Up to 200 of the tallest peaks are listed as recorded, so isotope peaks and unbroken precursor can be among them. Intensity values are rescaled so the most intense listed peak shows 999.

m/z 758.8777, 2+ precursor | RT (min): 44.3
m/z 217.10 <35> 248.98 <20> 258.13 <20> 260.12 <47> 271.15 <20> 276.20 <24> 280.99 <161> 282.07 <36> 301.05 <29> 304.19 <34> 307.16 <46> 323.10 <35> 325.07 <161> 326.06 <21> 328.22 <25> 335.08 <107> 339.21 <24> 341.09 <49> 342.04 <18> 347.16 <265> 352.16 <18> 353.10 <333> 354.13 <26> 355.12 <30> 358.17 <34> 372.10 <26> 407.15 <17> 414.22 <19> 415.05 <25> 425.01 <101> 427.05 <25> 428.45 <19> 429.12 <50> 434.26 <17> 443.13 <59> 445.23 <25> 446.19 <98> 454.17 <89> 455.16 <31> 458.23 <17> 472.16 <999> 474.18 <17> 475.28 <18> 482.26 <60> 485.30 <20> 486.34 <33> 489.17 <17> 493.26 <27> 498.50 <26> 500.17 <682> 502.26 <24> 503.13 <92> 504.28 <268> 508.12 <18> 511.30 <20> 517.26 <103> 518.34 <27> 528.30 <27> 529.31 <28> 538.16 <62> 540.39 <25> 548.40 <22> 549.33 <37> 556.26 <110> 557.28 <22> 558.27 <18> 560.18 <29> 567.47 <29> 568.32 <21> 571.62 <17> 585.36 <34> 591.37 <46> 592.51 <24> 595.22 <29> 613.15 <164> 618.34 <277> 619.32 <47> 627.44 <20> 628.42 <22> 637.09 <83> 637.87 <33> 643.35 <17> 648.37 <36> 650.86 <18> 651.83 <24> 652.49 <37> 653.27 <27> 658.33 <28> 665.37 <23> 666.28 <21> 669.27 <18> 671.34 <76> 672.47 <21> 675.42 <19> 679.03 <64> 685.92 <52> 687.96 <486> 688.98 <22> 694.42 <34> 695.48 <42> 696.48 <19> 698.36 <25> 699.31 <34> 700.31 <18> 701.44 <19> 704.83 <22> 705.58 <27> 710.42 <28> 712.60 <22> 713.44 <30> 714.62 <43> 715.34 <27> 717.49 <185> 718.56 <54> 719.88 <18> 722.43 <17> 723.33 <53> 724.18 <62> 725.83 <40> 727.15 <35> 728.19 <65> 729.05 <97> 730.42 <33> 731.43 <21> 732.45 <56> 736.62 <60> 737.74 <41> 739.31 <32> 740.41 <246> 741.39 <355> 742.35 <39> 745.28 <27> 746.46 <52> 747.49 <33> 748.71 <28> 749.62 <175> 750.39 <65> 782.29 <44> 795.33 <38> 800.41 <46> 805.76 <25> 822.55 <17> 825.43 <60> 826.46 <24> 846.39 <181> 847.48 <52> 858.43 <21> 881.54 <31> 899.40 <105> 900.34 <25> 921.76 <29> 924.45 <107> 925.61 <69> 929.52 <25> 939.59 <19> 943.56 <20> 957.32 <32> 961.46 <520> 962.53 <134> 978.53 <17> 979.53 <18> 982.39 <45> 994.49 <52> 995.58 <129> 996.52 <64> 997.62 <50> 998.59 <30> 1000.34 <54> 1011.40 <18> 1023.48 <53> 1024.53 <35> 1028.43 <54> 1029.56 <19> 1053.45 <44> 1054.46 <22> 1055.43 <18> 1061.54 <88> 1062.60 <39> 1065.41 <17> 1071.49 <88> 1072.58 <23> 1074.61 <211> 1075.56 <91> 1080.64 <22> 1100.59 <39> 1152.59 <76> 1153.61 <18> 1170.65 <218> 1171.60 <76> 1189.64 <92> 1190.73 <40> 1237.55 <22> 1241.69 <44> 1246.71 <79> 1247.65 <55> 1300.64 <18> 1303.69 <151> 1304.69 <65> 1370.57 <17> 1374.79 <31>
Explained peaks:
276.20,y_2
347.16,y_3
446.19,y_4
517.26,y_5
618.34,y_6
717.49,y_7
846.39,y_8
961.46,y_9
1074.61,y_10
1189.64,y_11
1303.69,y_13
687.96,y_14^2
271.15,b_4
328.22,b_5
443.13,b_6
556.26,b_7
671.34,b_8
800.41,b_9
899.40,b_10
1071.49,b_12
1170.65,b_13
1241.69,b_14
258.13,y_2-H2O
500.17,y_5-NH3
472.16,y_9-H2O^2
782.29,b_9-H2O
982.39,b_11-H2O
1053.45,b_12-H2O
1152.59,b_13-H2O
528.30,a_7
518.34,y_5+i
557.28,b_7+i
619.32,y_6+i
672.47,b_8+i
718.56,y_7+i
847.48,y_8+i
900.34,b_10+i
962.53,y_9+i
1054.46,b_12-H2O+i
1072.58,b_12+i
1075.56,y_10+i
1153.61,b_13-H2O+i
1190.73,y_11+i
1304.69,y_13+i
Peptide: AAAGGDLDEVTAVAEK, near certain, 99%
PTMs: none
Theoretical neutral mass: 1515.7417 Da
Error: -0.5 ppm
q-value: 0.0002
From protein: Dihydroxyacetone kinase subunit DhaK (dhaK, A0A8T5CY34)
Species: Haloferax volcanii
Precursor neutral mass: 1515.741 Da

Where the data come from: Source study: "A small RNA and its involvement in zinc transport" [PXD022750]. The sample is from Haloferax volcanii. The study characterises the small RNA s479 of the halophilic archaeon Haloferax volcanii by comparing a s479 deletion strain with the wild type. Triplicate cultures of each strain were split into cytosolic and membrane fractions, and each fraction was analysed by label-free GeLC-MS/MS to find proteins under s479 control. Experimental condition: strain: H66; genotype: wild type; material: cells; extract: cytosolic fraction; medium: Hv-Ca medium with uracil; time: exponential phase (OD650 0.6-0.74). Proteins were proteolysed with trypsin. Fragmentation was carried out by CID, with LTQ Orbitrap Velos as the instrument. Fragment tolerance: 0.5 m/z.